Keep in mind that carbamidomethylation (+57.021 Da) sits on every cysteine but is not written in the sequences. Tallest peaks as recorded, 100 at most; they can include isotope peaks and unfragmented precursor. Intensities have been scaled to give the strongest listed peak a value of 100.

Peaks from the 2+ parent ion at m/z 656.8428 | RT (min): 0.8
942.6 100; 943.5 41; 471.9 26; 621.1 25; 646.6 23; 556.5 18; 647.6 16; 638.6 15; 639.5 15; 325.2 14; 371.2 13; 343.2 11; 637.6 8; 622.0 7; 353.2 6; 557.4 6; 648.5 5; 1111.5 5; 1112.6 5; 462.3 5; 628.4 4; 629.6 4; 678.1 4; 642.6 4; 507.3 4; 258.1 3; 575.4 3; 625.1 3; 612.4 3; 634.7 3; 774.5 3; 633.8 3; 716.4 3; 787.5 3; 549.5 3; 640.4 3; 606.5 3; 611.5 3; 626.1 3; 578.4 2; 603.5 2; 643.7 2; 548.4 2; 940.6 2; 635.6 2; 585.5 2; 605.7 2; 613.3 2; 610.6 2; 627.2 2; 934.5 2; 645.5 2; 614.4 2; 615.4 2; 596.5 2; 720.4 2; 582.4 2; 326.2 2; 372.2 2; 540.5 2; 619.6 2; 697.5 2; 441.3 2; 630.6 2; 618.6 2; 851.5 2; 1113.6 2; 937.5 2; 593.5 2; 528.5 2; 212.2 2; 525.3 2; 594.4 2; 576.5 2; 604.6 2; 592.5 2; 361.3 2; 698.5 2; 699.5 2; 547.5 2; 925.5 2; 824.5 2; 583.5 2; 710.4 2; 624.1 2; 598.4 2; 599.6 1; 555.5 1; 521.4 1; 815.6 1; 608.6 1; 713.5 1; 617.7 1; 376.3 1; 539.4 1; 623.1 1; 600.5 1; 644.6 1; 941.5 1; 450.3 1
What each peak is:
  258.1 b3
  343.2 a4 or y3-H2O
  353.2 b4-H2O
  371.2 b4
  372.2 b4 M+1
  462.3 y4
  471.9 y9 2+
  575.4 y5
  628.4 y6-H2O
  646.6 y6
  720.4 b8-H2O
  774.5 y7
  934.5 b10-H2O
  942.6 y9
  943.5 y9 M+1
Plausible peptides: {"EAGIPAQALTADR": "99%"}
Mods: none
Elemental formula: C55H93N17O20
Monoisotopic mass: 1311.6783 Da
Intensity explained: 46%
Bonds covered: 6 of 12
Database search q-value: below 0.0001
Observed mass: 1311.671 Da
Order not shown by the fragments: E1-G3, P5-A6, T10-R13

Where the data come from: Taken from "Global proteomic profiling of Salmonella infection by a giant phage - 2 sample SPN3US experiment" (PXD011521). The proteins had been digested by trypsin. Tandem mass spectra were obtained on LTQ Orbitrap Velos. Fragment masses are of low resolution, good to about 0.5 m/z.